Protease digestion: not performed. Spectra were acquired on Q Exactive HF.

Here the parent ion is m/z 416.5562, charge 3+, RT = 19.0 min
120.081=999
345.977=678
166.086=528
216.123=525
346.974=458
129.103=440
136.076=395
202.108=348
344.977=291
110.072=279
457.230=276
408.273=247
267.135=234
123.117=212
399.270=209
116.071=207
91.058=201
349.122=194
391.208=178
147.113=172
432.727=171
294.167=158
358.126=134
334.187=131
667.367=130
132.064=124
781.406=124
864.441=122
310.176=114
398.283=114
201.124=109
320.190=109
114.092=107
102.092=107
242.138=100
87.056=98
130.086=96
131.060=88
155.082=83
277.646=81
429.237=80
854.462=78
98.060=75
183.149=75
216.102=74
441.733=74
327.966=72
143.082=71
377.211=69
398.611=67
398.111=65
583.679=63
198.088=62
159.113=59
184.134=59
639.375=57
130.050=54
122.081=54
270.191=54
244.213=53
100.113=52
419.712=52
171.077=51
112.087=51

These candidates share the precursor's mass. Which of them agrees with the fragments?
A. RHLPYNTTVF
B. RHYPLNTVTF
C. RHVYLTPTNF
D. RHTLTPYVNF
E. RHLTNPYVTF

RHYPLNTVTF (B). Matching the b and y ions to the spectrum gives 7 for A, 10 for B, 2 for C, 2 for D and 4 for E.

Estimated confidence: secure
Peak identities: 166.086 y1, 267.135 y2, 294.167 b2, 457.230 b3, 277.646 b4^2+, 667.367 b5, 334.187 b5^2+, 781.406 b6, 391.208 b6^2+, 441.733 b7^2+, 864.441 b7-18, 432.727 b7-18^2+, 429.237 a3, 639.375 a5, 87.056 Imm-N, 110.072 Imm-H, 112.087 Imm-R-17, 120.081 Imm-F, 136.076 Imm-Y